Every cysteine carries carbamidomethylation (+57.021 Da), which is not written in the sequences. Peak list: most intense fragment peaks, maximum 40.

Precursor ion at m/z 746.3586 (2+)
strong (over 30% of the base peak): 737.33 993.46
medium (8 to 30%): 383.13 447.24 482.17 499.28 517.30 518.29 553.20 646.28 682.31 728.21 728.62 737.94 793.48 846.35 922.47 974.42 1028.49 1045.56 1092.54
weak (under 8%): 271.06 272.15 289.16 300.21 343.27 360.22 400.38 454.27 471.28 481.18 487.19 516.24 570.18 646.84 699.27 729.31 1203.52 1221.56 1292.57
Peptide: QAAEVAEFQASANR
Est. probability: 99%
Modified residues: none | Chemical formula: C62H98N20O23 | Calculated monoisotopic mass: 1490.7114 Da | Precursor mass error: -5.8 ppm | Bond coverage: 11 of 13 | From protein: Uncharacterized protein (AB1Y20_001598, A0AB34K876) | Location: 3136-3149 | Organism: Prymnesium parvum | Observed mass: 1490.703 Da
Labelled peaks:
ion	m/z
y2	289.16
y3	360.22
y4	447.24
y5	518.29
y6	646.28
y7	793.48
y8	922.47
y9	993.46
y10	1092.54
y11	1221.56
y12	1292.57
y12^2	646.84
b4	400.38
b5	499.28
b6	570.18
b7	699.27
b8	846.35
b9	974.42
b10	1045.56
y2-NH3	272.15
y3-NH3	343.27
b4-NH3	383.13
b5-H2O	481.18
b5-NH3	482.17
b6-NH3	553.20
b10-NH3	1028.49
a5	471.28
b7-NH3 or y13^2	682.31
prec-H2O^2	737.33

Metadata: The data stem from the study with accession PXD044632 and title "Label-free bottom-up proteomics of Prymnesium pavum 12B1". Sample from Prymnesium parvum. Digestion: trypsin. Instrument: Orbitrap Fusion; fragmentation: CID. Fragment m/z values are accurate only to about 0.5.